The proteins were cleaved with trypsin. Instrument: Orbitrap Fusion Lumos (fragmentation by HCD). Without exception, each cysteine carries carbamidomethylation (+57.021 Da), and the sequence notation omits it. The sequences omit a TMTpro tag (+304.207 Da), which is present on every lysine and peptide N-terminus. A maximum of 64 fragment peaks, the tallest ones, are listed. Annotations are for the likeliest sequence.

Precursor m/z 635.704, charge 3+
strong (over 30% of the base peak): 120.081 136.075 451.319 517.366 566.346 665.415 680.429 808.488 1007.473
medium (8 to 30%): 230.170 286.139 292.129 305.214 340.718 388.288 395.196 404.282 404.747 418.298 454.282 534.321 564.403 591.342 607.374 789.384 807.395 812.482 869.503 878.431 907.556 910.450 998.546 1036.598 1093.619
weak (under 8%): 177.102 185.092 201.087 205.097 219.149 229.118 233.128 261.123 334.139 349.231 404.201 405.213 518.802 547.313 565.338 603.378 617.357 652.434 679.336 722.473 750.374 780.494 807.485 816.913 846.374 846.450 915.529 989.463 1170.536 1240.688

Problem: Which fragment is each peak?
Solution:
* 451.319 = y1 +K
* 566.346 = y2 +D
* 665.415 = y3 +V
* 812.482 = y4 +F
* 869.503 = y5 +G
* 998.546 = y6 +E
* 404.282 = b1 +V
* 517.366 = b2 +L
* 680.429 = b3 +Y
* 808.488 = b4 +Q
* 907.556 = b5 +V
* 1036.598 = b6 +E
* 1093.619 = b7 +G
* 1240.688 = b8 +F
* 652.434 = a3
* 780.494 = a4
* 177.102 = internal GF-CO
* 205.097 = internal GF
* 229.118 = internal VE
* 286.139 = internal VEG
* 292.129 = internal YQ
* 334.139 = internal EGF
* 405.213 = internal LYQ
* 120.081 = immonium F
* 136.075 = immonium Y
* 305.214 = intact tag

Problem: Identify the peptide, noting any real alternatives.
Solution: VLYQVEGFVDK - 99%

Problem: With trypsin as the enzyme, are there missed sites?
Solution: Missed sites: 0.

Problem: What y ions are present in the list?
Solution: y1, y2, y3, y4, y5 and y6.